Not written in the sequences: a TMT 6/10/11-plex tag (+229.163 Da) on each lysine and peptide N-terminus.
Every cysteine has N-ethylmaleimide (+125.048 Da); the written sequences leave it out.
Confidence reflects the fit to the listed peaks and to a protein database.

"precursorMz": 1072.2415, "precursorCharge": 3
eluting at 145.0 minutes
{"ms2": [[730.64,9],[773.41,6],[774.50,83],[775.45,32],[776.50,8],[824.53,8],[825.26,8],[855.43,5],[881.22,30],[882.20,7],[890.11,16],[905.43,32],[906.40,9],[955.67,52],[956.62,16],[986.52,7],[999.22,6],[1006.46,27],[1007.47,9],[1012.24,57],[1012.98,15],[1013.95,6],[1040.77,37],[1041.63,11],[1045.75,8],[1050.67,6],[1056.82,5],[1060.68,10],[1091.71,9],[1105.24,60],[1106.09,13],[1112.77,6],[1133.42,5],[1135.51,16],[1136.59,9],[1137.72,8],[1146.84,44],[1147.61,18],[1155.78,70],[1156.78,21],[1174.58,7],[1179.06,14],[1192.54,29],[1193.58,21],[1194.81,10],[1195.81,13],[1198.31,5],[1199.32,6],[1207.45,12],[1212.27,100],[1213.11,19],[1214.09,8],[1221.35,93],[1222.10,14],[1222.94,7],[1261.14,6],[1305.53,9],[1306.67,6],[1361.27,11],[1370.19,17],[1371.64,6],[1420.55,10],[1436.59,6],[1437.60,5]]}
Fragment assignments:
774.50,y5
905.43,y6
1006.46,y7
1135.51,y8
1192.54,y9
1305.53,y10
1436.59,y11
855.43,b6
890.11,b14++
955.67,b15++
1012.24,b16++
1040.77,b17++
1105.24,b18++
1155.78,b19++
1221.35,b20++
1370.19,b23++
1174.58,y9-H2O
824.53,b13-H2O++ or y20-H2O+++
906.40,y6 13C
1007.47,y7 13C
1136.59,y8 13C
1193.58,y9 13C
1306.67,y10 13C
1437.60,y11 13C
Candidate: GLQVVEHACSVTSLMLGETMPSITK (confidence 90%)
Modified residues: only the fixed ones
Calculated monoisotopic mass: 3213.6853 Da
Precursor mass error: +5.4 ppm
Explained intensity: 55%
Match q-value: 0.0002

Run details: Taxon: Mus musculus. Proteins were digested with trypsin. The spectra come from LTQ Orbitrap Velos, and fragmentation was by CID. Fragment masses are of low resolution, good to about 0.5 m/z.